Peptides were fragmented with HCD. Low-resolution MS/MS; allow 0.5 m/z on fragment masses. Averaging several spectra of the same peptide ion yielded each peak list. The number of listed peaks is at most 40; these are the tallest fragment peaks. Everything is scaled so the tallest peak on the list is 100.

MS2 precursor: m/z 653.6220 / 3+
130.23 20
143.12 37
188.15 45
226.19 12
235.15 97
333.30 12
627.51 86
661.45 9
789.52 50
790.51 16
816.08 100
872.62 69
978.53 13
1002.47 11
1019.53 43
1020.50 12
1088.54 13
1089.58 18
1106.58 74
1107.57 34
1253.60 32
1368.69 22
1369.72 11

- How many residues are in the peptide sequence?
  The peptide is 16 residues long.

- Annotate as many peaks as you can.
  y2 +WK (333.30), y6 (789.52), y8 +DD (1019.53), y9 +S (1106.58), y10 +F (1253.60), y10++ (627.51), y11 +D (1368.69), y13++ +DF (816.08), y14++ +L (872.62), y1-NH3 (130.23), y8-NH3 (1002.47), y9-H2O (1088.54), y9-NH3 (1089.58), a2 (188.15), y6 isotope (790.51), y8 isotope (1020.50), y9 isotope (1107.57), y11 isotope (1369.72)

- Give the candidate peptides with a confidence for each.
  NTLDFDFSDDNEGRWK
P(correct): 0.99

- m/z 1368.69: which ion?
  The ion y11 accounts for m/z 1368.69: the last 11 residues (DFSDDNEGRWK), charge 1+.